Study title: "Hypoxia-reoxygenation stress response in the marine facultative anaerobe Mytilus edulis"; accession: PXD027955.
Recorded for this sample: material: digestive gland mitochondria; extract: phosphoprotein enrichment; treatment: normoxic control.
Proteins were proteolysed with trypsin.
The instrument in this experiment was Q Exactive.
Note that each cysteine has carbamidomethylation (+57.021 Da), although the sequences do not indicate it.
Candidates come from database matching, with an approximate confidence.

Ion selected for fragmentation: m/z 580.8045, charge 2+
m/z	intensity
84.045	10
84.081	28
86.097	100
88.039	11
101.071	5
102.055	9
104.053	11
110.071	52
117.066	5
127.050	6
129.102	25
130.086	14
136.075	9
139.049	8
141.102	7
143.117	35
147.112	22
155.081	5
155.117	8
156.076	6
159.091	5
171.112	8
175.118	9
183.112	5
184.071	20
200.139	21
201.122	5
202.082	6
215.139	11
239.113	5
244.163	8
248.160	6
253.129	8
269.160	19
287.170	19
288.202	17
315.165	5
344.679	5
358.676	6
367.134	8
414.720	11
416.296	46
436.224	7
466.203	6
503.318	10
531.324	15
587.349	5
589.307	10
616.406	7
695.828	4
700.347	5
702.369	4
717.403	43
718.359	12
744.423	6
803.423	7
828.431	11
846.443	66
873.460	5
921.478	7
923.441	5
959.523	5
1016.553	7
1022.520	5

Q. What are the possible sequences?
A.
- GSGIEWDLRK, 0.99

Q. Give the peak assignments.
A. 84.045 = Imm-E-H2O, 84.081 = Imm-K-NH3, 86.097 = Imm-L/I, 88.039 = Imm-D, 102.055 = Imm-E, 117.066 = a2, 127.050 = b2-H2O, 129.102 = y1-H2O, 130.086 = y1-NH3, 143.117 = int(GI-CO), 147.112 = y1, 159.091 = Imm-W, 171.112 = int(GI), 184.071 = b3-H2O, 202.082 = b3, 287.170 = a4, 315.165 = b4, 414.720 = y6-H2O 2+, 416.296 = y3, 531.324 = y4, 717.403 = y5, 828.431 = y6-H2O, 846.443 = y6, 959.523 = y7, 1016.553 = y8
Probable second peptide in the scan: DNHVLHVTDTGIGMTK, charge 3, m/z 579.96; its peaks: 248.160 = y2, 367.134 = b3, 436.224 = y4, 466.203 = b4, 923.441 = y9, 1022.520 = y10